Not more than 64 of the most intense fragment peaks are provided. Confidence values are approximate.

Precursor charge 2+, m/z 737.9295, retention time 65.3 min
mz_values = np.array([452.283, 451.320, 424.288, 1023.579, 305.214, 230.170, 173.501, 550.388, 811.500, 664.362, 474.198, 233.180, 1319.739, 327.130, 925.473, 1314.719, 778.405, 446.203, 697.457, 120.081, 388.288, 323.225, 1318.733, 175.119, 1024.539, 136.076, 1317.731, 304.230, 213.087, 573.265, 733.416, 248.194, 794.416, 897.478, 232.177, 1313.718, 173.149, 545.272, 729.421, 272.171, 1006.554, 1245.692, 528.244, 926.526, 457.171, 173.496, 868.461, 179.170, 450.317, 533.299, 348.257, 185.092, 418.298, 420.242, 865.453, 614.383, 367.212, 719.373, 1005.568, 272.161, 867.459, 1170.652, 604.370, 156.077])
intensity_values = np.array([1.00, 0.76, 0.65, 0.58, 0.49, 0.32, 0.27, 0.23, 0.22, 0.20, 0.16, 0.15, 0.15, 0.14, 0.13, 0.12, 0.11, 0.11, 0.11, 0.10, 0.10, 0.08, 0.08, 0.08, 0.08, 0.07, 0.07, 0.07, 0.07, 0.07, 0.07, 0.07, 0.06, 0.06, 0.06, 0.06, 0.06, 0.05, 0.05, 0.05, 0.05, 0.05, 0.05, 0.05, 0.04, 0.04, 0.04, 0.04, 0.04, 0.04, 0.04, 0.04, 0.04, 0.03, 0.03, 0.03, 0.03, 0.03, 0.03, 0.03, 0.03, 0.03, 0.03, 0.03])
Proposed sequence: [+304.2071]-FPDNFVK[+304.2071] [99%]
Modified residues: a TMTpro tag on the N-terminus and a TMTpro tag on K7 | Formula: C58[13C]14H109N11[15N]4O17 | Mass error: -2.2 ppm | Bond coverage: 6 of 6 | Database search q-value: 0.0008 | Precursor neutral mass: 1473.844 Da | Order not shown by the fragments: none
Fragment ions:
120.081	immonium F
185.092	PD-CO internal
213.087	PD internal
305.214	intact tag
327.130	PDN internal
424.288	a1
451.320	y1
452.283	b1
474.198	PDNF internal
550.388	y2
573.265	PDNFV internal
664.362	b3
697.457	y3
729.421	precursor-NH3++
778.405	b4
811.500	y4
897.478	a5
925.473	b5
926.526	y5
1005.568	y6-H2O
1006.554	y6-NH3
1023.579	y6
1024.539	b6

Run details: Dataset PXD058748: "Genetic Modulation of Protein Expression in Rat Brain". This sample is of Rattus norvegicus origin. Digestion protease: trypsin. The mass spectrometer used was Orbitrap Fusion, with HCD as the fragmentation method.